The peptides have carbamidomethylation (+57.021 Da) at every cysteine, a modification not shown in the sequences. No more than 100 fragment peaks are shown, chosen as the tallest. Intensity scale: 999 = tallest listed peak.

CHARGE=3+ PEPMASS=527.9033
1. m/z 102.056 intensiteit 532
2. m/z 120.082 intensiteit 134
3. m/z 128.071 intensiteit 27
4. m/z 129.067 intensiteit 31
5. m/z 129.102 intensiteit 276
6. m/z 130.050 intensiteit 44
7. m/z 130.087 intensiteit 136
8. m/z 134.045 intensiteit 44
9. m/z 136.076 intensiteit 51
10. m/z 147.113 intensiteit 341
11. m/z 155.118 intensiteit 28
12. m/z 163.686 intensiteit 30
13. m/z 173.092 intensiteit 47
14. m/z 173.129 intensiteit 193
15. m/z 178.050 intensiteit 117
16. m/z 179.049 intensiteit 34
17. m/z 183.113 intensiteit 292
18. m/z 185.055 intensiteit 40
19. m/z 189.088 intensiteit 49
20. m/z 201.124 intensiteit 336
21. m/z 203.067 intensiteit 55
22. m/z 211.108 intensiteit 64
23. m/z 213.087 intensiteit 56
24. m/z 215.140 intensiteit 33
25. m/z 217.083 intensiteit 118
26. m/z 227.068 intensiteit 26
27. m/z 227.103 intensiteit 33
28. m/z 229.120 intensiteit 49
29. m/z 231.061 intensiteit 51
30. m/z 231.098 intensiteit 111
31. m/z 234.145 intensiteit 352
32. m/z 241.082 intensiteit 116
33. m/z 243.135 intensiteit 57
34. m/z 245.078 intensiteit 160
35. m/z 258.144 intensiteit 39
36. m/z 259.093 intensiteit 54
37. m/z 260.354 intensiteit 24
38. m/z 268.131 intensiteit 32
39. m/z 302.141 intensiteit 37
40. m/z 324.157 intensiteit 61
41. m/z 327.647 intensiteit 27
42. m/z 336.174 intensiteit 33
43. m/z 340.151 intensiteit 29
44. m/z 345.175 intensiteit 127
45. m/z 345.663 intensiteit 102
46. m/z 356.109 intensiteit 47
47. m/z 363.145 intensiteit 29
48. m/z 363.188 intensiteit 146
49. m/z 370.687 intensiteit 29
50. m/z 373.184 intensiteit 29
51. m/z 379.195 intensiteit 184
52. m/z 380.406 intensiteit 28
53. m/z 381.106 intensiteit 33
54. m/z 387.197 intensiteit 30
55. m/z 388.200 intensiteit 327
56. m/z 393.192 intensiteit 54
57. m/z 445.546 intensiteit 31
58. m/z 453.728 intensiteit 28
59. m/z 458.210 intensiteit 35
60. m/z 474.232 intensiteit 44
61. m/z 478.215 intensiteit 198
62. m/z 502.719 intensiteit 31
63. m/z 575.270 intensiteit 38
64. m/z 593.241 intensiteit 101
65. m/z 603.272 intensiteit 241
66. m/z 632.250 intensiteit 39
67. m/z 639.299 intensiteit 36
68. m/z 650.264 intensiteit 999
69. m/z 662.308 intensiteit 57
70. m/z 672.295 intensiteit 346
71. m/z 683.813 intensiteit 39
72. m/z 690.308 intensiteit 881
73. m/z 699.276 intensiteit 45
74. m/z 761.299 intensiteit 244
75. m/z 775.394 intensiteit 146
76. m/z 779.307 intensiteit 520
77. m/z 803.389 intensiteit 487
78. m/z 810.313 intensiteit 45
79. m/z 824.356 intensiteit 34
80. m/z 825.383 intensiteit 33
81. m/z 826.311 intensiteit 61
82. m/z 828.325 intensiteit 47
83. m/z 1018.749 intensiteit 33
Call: SERTESLEGDDESK
Confidence in the match: secure, 99%
Chemical formula: C61H100N18O31
Calculated mass: 1580.6802 Da
Bond coverage: 12 of 13
From protein: Zinc finger CCCH domain-containing protein 13 (ZC3H13, Q5T200)
Organism: Homo sapiens
Matched peaks:
  102.06 imm E
  129.10 y1-H2O
  130.09 y1-NH3
  147.11 y1
  173.09 y3-H2O++
  173.13 internal-SL-CO
  183.11 internal-SL-H2O
  189.09 a2
  201.12 internal-SL
  203.07 internal-DD-CO
  215.14 internal-LE-CO
  217.08 b2
  227.07 internal-DE-H2O
  231.06 internal-DD
  231.10 y4-NH3++
  234.15 y2
  243.14 internal-LE
  245.08 internal-DE
  302.14 b5++
  345.18 y3-H2O
  363.19 y3
  373.18 b3
  387.20 internal-ERT
  393.19 b7-H2O++
  458.21 b8-NH3++
  474.23 b4
  478.22 y4
  593.24 y5
  603.27 b5
  632.25 y6-H2O
  650.26 y6
  662.31 a6
  672.30 b6-H2O
  690.31 b6
  761.30 y7-H2O
  775.39 a7
  779.31 y7
  803.39 b7

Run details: Source species: Homo sapiens. Recorded for this sample: material: colorectal tissue, microdissected cells (FFPE); clinical group: adenoma. The peptides result from digestion with trypsin. The spectra were recorded with HCD fragmentation.